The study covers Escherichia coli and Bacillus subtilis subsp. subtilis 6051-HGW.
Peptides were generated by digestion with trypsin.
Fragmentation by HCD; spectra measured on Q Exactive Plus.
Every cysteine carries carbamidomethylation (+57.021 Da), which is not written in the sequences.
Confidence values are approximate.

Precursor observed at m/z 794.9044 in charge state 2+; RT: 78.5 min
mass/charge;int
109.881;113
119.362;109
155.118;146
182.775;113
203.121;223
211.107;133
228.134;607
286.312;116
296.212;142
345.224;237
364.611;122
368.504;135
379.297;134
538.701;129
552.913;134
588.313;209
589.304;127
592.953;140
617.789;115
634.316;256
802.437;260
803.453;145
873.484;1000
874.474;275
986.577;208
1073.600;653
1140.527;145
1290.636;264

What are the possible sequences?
{"LNAGCSLATLQDGLR": "high"}

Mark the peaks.
b2-NH3 211.107
b2 228.134
y3 345.224
y5 588.313
y7 802.437
y8 873.484
y9 986.577
y10 1073.600
y12 1290.636

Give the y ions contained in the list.
y3, y5, y7, y8, y9, y10 and y12.